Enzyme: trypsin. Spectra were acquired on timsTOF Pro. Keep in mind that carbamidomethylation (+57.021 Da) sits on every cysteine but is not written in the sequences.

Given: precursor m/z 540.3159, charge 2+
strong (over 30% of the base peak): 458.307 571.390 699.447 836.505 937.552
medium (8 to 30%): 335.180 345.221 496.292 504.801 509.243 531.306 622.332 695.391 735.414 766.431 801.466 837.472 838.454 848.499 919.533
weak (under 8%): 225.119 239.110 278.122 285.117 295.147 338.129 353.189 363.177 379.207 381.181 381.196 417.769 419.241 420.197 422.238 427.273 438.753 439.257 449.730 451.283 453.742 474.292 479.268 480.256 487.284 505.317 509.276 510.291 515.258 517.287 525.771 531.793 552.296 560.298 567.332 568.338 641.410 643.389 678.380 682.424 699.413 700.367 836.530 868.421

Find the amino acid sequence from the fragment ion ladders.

Charge 2+ and m/z 540.3159 put the neutral mass of the precursor at 1078.617 Da.

y series, C-terminal residue first, counted from water plus a proton (19.018):
y ion 345.221: +326.203 = residues left unassigned
y ion 458.307: +113.086 = L/I
y ion 571.390: +113.083 = L/I
y ion 699.447: +128.057 = Q
y ion 836.505: +137.058 = H
y ion 937.552: +101.047 = T
Step from the last y ion to MH+: 142.07 = perhaps A + A

The b ladder begins at 1.007 (a proton) and is read from the N-terminus:
b ion 381.181: +380.174 = residues left unassigned
b ion 509.243: +128.062 = Q
b ion 622.332: +113.089 = L/I
b ion 735.414: +113.082 = L/I
b ion 848.499: +113.085 = L/I
Last b ion to MH+ minus water: 213.11 = a mass that would fit G + R, or N + V

That gives [gap 142.07]THQLLL[gap 213.11]; these steps do not settle the rest. Each L may be isoleucine.

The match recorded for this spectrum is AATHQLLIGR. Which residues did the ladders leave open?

The gap of 142.07 is AA, calculated 142.074.
The gap of 213.11 is GR, calculated 213.123.
The peptide's calculated mass is 1078.625 Da.

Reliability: confident
Marked peaks:
y3: 345.221
a4: 353.189
b4-H2O: 363.177
HQL internal: 379.207
b4: 381.181
y4: 458.307
THQL internal: 480.256
y9-NH3²⁺: 496.292
y9²⁺: 504.801
b5: 509.243
precursor-H2O²⁺: 531.306
precursor-NH3²⁺: 531.793
y5: 571.390
b6: 622.332
y6-NH3: 682.424
y6: 699.447
b7: 735.414
y7: 836.505
b8: 848.499
y8-H2O: 919.533
y8: 937.552